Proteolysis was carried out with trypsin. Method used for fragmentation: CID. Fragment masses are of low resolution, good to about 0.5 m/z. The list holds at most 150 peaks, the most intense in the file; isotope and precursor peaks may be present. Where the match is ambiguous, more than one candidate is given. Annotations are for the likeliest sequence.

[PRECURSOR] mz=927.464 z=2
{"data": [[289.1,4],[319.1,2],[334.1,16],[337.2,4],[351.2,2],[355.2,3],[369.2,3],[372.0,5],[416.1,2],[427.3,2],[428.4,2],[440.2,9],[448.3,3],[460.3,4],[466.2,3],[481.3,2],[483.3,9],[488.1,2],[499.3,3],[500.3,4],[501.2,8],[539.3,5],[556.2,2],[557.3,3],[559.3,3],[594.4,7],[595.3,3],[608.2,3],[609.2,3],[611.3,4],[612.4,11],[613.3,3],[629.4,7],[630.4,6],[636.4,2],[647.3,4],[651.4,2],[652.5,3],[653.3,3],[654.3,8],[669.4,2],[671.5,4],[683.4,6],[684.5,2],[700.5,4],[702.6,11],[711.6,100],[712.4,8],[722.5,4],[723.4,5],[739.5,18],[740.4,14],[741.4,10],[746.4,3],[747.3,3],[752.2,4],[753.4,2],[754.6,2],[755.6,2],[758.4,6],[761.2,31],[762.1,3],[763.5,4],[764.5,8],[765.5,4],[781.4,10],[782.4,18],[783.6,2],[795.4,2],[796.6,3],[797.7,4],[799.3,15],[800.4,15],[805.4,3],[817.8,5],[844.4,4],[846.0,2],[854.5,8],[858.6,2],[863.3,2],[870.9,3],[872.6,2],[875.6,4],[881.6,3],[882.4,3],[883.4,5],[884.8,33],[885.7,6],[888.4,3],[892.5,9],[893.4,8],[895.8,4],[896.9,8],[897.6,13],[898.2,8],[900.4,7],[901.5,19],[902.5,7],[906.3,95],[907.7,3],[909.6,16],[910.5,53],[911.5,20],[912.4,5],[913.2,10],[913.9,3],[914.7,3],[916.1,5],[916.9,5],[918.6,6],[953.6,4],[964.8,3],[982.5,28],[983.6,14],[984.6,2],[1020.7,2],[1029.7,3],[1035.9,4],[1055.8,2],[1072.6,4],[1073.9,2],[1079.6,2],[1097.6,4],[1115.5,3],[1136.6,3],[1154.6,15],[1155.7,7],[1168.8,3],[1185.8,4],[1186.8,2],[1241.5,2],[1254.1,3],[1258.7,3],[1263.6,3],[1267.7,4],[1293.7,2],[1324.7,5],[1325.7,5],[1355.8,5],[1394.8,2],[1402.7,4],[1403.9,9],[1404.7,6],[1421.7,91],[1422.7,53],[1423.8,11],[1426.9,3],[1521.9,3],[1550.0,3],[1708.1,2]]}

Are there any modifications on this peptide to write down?
No modification to report.

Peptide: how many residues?
18 residues long.

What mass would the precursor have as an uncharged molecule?
Multiplying (m/z − 1.00728) by 2 gives a neutral mass of 1852.913 Da.

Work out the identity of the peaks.
y7 at 854.5; y8 +G at 911.5; y9 +A at 982.5; y11 +GD at 1154.6; y12 +L at 1267.7; y13 +G at 1324.7; y14 +P at 1421.7; y14^2+ at 711.6; y15^2+ +V at 761.2; b3 +GYI at 334.1; b7 at 700.5; b9 +GD at 872.6; b12 +AGD at 1115.5; b14 +RM at 1402.7; b15 +F at 1550.0; y6-17 at 722.5; y10-18 at 1079.6; y11-18 at 1136.6; a15 at 1521.9; y6 or b8-18 at 739.5; y8 iso1 at 912.4; y9 iso1 at 983.6; y11 iso1 at 1155.7; y13 iso1 at 1325.7; y14 iso1 at 1422.7

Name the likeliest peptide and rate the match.
GYIVPGLGDAGDRMFGTK (99%)